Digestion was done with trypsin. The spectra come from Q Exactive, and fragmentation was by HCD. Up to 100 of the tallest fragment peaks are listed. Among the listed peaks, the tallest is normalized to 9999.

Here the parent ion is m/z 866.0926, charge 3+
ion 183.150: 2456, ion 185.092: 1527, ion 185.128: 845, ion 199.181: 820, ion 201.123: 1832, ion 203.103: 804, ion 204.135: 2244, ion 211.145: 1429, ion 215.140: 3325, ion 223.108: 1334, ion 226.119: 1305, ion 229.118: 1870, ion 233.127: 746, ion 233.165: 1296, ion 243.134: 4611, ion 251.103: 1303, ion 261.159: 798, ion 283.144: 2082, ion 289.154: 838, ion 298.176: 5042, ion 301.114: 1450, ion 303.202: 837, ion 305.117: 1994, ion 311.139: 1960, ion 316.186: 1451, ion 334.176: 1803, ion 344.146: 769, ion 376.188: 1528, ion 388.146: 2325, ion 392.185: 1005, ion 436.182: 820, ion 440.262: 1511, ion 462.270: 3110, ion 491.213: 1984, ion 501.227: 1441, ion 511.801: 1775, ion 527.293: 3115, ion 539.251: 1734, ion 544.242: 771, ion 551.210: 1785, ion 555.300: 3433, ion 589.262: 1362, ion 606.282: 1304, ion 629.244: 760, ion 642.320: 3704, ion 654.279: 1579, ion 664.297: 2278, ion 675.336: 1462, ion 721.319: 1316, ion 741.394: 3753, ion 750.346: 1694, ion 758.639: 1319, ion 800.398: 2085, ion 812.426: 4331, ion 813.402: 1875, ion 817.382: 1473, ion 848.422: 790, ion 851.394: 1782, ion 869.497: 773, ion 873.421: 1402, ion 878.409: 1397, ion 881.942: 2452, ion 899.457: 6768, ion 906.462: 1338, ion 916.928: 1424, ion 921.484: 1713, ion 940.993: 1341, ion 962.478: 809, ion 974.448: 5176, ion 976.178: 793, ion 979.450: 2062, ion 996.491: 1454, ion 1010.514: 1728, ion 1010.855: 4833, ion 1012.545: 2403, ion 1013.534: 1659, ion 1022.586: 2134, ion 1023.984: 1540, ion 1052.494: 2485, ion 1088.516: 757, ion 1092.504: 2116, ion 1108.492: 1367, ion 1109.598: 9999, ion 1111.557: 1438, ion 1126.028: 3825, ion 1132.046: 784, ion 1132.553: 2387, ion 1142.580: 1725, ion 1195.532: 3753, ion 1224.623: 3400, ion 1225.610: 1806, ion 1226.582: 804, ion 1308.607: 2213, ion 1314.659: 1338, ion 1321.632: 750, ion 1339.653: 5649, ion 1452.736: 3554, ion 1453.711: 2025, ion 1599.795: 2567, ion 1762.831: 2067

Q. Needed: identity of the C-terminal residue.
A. The residue is lysine (K).

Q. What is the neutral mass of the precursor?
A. A neutral mass of 2595.256 Da follows from (m/z − 1.00728) × 3.

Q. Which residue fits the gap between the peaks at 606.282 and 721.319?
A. A difference of 115.037 is observed; it matches aspartate (D), residue mass 115.027.

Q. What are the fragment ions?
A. y11 (1109.60), y9 (899.46), y13 (1339.65), internal-PLS (298.18), y8 (812.43), y7 (741.39), y6 (642.32), y14 (1452.74), y11++ (555.30), y12 (1224.62), y5 (527.29), y15 (1599.80), y16++ (881.94), y10 (1012.55), internal-SNAD (388.15), y2 (204.14), y15++ (800.40), b9-H2O (979.45), internal-FLDD (491.21), b3 (334.18), internal-DIYF (539.25), internal-FLD (376.19), y4 (440.26), b8-NH3 (817.38), internal-NAD (301.11), y16-NH3++ (873.42), b6-NH3 (589.26), b7 (721.32), b6 (606.28), y3 (303.20), internal-YSNA (436.18), y21++ (1132.05), internal-LDD (344.15), y20++ (1088.52), y13-H2O (1321.63)

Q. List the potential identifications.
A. AVYSNADIYFLDDPLSAVDSHVGK
Conf.: near certain

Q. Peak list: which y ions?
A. y2, y3, y4, y5, y6, y7, y8, y9, y10, y11, y12, y13, y14, y15, y16, y20 and y21.

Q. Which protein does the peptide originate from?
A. ABC-type glutathione-S-conjugate transporter (PSYICH_LOCUS5655, A0A9P0G7P5), residues 806 to 829 (shared; other genes: 1).

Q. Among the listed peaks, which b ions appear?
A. b3, b6 and b7.

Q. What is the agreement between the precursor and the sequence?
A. Taking 866.0904 as the calculated m/z, the error equals +2.6 ppm.